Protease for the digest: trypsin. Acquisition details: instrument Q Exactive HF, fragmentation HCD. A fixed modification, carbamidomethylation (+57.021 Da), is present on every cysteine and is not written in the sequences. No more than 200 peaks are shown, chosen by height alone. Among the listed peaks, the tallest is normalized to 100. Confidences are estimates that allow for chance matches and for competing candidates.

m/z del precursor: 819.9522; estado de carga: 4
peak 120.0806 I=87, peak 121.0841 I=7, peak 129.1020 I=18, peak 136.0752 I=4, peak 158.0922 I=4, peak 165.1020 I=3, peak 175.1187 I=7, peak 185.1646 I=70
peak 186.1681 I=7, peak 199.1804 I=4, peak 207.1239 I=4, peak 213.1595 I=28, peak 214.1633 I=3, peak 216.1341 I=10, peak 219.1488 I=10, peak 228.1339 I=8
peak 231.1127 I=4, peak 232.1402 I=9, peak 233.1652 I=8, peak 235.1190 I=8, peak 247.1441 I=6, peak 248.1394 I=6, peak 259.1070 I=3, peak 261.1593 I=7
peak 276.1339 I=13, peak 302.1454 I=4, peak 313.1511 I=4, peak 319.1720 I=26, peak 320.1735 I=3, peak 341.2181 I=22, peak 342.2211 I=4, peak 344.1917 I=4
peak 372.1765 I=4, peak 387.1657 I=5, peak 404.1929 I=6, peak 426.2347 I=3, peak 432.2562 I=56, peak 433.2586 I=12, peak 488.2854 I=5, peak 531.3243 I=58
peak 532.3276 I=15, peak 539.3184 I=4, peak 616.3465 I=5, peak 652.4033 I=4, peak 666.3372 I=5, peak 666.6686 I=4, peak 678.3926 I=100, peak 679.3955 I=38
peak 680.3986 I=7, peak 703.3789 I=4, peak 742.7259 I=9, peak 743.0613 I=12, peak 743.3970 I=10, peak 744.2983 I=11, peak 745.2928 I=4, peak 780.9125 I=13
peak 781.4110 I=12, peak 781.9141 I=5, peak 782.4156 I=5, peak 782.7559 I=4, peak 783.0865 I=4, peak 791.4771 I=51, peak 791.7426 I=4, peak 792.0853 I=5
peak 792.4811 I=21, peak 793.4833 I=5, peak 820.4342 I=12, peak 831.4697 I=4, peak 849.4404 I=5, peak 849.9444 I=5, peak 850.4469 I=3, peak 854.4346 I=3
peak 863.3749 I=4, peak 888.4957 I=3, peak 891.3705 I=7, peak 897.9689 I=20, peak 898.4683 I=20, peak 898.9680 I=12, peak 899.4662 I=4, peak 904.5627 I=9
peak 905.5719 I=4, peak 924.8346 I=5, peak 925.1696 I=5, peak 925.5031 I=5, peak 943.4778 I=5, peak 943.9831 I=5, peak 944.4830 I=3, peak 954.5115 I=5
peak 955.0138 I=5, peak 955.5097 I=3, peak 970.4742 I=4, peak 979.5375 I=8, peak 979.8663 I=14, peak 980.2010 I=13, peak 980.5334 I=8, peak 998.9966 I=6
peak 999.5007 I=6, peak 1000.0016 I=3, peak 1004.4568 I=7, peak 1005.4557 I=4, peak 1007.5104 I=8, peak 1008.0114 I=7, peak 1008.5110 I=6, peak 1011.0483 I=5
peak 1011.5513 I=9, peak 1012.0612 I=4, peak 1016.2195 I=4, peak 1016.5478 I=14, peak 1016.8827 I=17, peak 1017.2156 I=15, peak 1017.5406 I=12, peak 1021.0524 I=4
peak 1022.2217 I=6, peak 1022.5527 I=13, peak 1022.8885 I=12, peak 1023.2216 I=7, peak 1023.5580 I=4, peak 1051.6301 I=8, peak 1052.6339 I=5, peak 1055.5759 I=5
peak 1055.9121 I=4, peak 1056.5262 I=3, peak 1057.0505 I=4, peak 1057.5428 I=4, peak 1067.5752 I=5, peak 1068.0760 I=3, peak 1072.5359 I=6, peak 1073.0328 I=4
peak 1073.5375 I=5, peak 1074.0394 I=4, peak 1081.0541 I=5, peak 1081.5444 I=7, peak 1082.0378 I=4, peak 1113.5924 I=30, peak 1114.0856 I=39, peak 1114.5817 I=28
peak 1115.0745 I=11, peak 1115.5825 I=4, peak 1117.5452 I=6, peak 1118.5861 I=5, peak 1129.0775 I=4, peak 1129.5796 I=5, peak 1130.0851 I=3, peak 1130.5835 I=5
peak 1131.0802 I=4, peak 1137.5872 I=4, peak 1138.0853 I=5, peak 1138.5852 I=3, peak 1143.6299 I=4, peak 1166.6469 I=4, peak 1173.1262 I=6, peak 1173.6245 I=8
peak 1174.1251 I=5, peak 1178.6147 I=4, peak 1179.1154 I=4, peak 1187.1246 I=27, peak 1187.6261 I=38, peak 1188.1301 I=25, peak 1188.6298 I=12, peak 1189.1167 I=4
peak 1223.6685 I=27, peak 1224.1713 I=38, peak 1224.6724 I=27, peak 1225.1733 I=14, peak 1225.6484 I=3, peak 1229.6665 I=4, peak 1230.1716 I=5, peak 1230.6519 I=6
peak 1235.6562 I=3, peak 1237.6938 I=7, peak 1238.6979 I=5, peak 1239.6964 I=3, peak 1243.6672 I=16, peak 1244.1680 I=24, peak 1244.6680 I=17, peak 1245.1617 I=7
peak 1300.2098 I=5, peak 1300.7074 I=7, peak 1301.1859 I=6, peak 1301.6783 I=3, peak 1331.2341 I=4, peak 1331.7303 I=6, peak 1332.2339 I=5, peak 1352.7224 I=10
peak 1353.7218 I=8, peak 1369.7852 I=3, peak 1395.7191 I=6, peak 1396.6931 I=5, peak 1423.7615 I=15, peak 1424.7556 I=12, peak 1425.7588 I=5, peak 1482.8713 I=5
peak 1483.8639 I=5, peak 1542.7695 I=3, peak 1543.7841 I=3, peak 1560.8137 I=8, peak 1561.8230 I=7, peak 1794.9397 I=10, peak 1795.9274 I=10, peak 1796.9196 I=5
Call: IVQFQSKPNTILLPHHADADFLLFVLSGR (99%)
Mods: none | Chemical formula: C153H238N40O40 | Error: -0.7 ppm | Matched intensity: 78% | Bonds covered: 25 of 28 | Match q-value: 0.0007
Peak identities: 175.1187 -> y_1, 232.1402 -> y_2, 319.1720 -> y_3, 432.2562 -> y_4, 531.3243 -> y_5, 678.3926 -> y_6, 791.4771 -> y_7, 904.5627 -> y_8, 1051.6301 -> y_9, 1166.6469 -> y_10, 1237.6938 -> y_11, 1352.7224 -> y_12, 1423.7615 -> y_13, 1560.8137 -> y_14, 780.9125 -> y_14²⁺, 849.4404 -> y_15²⁺, 1794.9397 -> y_16, 897.9689 -> y_16²⁺, 954.5115 -> y_17²⁺, 1011.0483 -> y_18²⁺, 1223.6685 -> y_22²⁺, 1331.2341 -> y_24²⁺, 979.5375 -> y_26³⁺, 1022.2217 -> y_27³⁺, 213.1595 -> b_2, 341.2181 -> b_3, 488.2854 -> b_4, 616.3465 -> b_5, 703.3789 -> b_6, 831.4697 -> b_7, 1143.6299 -> b_10, 1369.7852 -> b_12, 1482.8713 -> b_13, 1113.5924 -> b_20²⁺, 742.7259 -> b_20³⁺, 1187.1246 -> b_21²⁺, 791.7426 -> b_21³⁺, 1243.6672 -> b_22²⁺, 1300.2098 -> b_23²⁺, 158.0922 -> y_1-NH3, 302.1454 -> y_3-NH3, 1011.5513 -> b_18-H2O²⁺, 1178.6147 -> b_21-NH3²⁺, 185.1646 -> a_2, 207.1239 -> int. PH-CO, 216.1341 -> int. SK, 219.1488 -> int. FV-CO, 228.1339 -> int. VQ, 233.1652 -> int. FL-CO, 235.1190 -> int. PH, 247.1441 -> int. FV, 248.1394 -> int. QF-CO, 261.1593 -> int. FL, 276.1339 -> int. QF, 313.1511 -> int. PNT, 344.1917 -> int. QSK, 372.1765 -> int. PHH, 404.1929 -> int. QFQ, 426.2347 -> int. PNTI, 539.3184 -> int. PNTIL, 652.4033 -> int. PNTILL, 120.0806 -> Imm-F, 121.0841 -> Imm-F 13C, 186.1681 -> a_2 13C, 214.1633 -> b_2 13C, 320.1735 -> y_3 13C, 342.2211 -> b_3 13C, 433.2586 -> y_4 13C, 532.3276 -> y_5 13C, 679.3955 -> y_6 13C, 680.3986 -> y_6 13C2, 743.0613 -> b_20³⁺ 13C, 743.3970 -> b_20³⁺ 13C2, 781.4110 -> y_14²⁺ 13C, 781.9141 -> y_14²⁺ 13C2, 782.4156 -> y_14²⁺ 13C3, 792.4811 -> y_7 13C, 793.4833 -> y_7 13C2, 849.9444 -> y_15²⁺ 13C, 850.4469 -> y_15²⁺ 13C2, 898.4683 -> y_16²⁺ 13C, 898.9680 -> y_16²⁺ 13C2, 899.4662 -> y_16²⁺ 13C3, 905.5719 -> y_8 13C, 955.0138 -> y_17²⁺ 13C, 955.5097 -> y_17²⁺ 13C2, 979.8663 -> y_26³⁺ 13C, 980.2010 -> y_26³⁺ 13C2, 980.5334 -> y_26³⁺ 13C3, 1012.0612 -> b_18-H2O²⁺ 13C, 1022.5527 -> y_27³⁺ 13C, 1022.8885 -> y_27³⁺ 13C2, 1023.2216 -> y_27³⁺ 13C3, 1052.6339 -> y_9 13C, 1114.0856 -> b_20²⁺ 13C, 1114.5817 -> b_20²⁺ 13C2, 1115.0745 -> b_20²⁺ 13C3, 1179.1154 -> b_21-NH3²⁺ 13C, 1187.6261 -> b_21²⁺ 13C, 1188.1301 -> b_21²⁺ 13C2, 1188.6298 -> b_21²⁺ 13C3, 1224.1713 -> y_22²⁺ 13C, 1224.6724 -> y_22²⁺ 13C2, 1225.1733 -> y_22²⁺ 13C3, 1238.6979 -> y_11 13C, 1239.6964 -> y_11 13C2, 1244.1680 -> b_22²⁺ 13C, 1244.6680 -> b_22²⁺ 13C2, 1245.1617 -> b_22²⁺ 13C3, 1300.7074 -> b_23²⁺ 13C, 1331.7303 -> y_24²⁺ 13C, 1332.2339 -> y_24²⁺ 13C2, 1353.7218 -> y_12 13C, 1424.7556 -> y_13 13C, 1425.7588 -> y_13 13C2, 1483.8639 -> b_13 13C, 1561.8230 -> y_14 13C